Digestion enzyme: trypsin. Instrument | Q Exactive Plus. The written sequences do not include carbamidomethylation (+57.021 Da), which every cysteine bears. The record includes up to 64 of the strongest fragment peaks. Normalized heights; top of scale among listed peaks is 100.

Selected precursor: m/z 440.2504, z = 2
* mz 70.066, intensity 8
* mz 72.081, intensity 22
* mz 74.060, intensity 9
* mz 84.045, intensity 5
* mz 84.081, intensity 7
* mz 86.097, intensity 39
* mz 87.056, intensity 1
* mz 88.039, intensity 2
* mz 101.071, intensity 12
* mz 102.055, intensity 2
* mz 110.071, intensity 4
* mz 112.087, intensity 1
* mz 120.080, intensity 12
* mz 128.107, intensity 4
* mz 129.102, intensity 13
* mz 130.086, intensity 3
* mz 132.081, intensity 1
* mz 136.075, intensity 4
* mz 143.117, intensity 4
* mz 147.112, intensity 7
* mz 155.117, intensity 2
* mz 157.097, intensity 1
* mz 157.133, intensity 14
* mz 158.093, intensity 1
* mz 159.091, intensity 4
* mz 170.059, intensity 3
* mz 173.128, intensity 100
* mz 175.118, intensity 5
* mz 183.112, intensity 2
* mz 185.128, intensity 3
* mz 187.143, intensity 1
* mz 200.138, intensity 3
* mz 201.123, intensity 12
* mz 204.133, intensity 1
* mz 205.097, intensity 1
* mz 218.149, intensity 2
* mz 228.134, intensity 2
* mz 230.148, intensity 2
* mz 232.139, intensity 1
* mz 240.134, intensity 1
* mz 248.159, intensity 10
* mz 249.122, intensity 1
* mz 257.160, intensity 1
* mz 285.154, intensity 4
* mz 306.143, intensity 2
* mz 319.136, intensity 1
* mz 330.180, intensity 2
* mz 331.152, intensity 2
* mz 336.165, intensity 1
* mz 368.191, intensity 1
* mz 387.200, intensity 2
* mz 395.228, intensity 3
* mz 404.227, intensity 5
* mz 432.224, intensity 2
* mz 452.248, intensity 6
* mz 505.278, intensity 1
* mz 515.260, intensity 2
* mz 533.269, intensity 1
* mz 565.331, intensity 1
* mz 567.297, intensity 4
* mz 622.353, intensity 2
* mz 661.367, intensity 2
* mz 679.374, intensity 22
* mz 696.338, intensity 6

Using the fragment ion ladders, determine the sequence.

For precursor m/z 440.2504 and charge 2+: neutral mass 878.486 Da.

y series from the C-terminal end, starting value H2O + H+ (19.018):
y1 147.112: +128.094 = K
y2 248.159: +101.047 = T
y3 395.228: +147.069 = F
y4 452.248: +57.020 = G
y5 565.331: +113.083 = L/I
y6 622.353: +57.022 = G
y7 679.374: +57.021 = G
Delta (MH+ - last y): 200.12 = maybe L/I + S, or T + V; order not shown

That gives [200.12]GGLGFTK; these steps do not settle the rest. L is written for L/I.

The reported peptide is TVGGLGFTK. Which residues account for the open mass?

200.12: TV, 200.116 by calculation
Calculated mass 878.486 Da; observed 878.486 Da.

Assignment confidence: 99%
Peaks accounted for:
147.11,y1 +K
248.16,y2 +T
395.23,y3 +F
452.25,y4 +G
565.33,y5 +L
622.35,y6 +G
679.37,y7 +G
201.12,b2 +TV
129.10,y1-H2O
130.09,y1-NH3
661.37,y7-H2O
183.11,b2-H2O
240.13,b3-H2O
74.06,a1
173.13,a2
230.15,a3
157.10,int. VG
205.10,int. GF
228.13,int. GGL
249.12,int. FT
285.15,int. GGLG
306.14,int. GFT
72.08,immonium V
84.08,immonium K-NH3
86.10,immonium L/I
120.08,immonium F